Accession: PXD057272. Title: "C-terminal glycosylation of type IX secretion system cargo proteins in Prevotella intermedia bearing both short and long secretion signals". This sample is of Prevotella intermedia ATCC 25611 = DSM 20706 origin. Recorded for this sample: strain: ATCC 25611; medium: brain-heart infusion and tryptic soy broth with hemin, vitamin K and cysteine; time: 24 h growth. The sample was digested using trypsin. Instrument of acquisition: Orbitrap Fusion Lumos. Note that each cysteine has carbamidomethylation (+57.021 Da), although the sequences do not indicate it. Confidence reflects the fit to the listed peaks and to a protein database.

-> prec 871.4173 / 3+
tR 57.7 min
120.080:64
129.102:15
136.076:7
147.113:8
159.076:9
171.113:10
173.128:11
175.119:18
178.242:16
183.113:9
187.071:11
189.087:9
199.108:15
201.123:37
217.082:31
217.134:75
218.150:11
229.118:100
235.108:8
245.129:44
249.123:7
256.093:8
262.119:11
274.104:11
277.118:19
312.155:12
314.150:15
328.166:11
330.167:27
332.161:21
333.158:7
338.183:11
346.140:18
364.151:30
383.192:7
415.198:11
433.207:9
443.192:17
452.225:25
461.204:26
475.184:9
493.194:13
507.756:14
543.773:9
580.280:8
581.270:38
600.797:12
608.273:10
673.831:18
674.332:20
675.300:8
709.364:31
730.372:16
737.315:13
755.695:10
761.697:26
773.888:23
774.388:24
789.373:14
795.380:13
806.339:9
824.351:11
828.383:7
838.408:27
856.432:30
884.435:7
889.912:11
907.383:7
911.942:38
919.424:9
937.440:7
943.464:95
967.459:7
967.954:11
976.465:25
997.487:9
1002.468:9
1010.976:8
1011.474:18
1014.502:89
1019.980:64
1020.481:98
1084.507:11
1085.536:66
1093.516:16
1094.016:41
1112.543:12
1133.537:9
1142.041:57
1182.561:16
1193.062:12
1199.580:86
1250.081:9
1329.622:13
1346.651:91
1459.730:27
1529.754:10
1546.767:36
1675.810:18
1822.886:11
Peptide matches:
* IDTPFSEFESLFNAASFKENYR (99%)
Elemental formula: C120H170N28O38 | Theoretical neutral mass: 2611.2231 Da | Precursor error: +2.7 ppm | Bonds covered: 21 of 21 | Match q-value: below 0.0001
Interpreted peaks: imm. F = 120.080, imm. Y = 136.076, int AS = 159.076, int TP-28 = 171.113, y_1 = 175.119, int DT-28 = 189.087, int TP = 199.108, a_2 = 201.123, int DT = 217.082, int PF-28 = 217.134, b_2 = 229.118, int FS = 235.108, int PF = 245.129, int EF-28 = 249.123, int FN = 262.119, int EF = 277.118, b_3-18 = 312.155, int PFS-18 = 314.150, b_3 = 330.167, int PFS = 332.161, int FNA = 333.158, y_2 = 338.183, int FSE-18 = 346.140, int FSE = 364.151, int TPFS = 433.207, y_3 = 452.225, int DTPF = 461.204, int SEFE = 493.194, y_8^2 = 507.756, y_4 = 581.270, int PFSEF = 608.273, y_11^2 = 673.831, y_11^2 iso1 = 674.332, y_5 = 709.364, y_12^2 = 730.372, int PFSEFE = 737.315, y_19^3 = 761.697, y_13^2 = 773.888, y_13^2 iso1 = 774.388, y_20^3 = 795.380, y_14^2 = 838.408, y_6 = 856.432, y_15^2 = 911.942, b_8-18 = 919.424, b_8 = 937.440, y_7 = 943.464, y_16-18^2 = 967.459, y_16-17^2 = 967.954, y_16^2 = 976.465, y_17-18^2 = 1010.976, y_17-17^2 = 1011.474, y_8 = 1014.502, y_17^2 = 1019.980, y_17^2 iso1 = 1020.481, y_18-18^2 = 1084.507, y_9 = 1085.536, y_18^2 = 1093.516, y_18^2 iso1 = 1094.016, y_19-17^2 = 1133.537, y_19^2 = 1142.041, y_10-17 = 1182.561, y_10 = 1199.580, y_21^2 = 1250.081, y_11-17 = 1329.622, y_11 = 1346.651, y_12 = 1459.730, y_13-17 = 1529.754, y_13 = 1546.767, y_14 = 1675.810, y_15 = 1822.886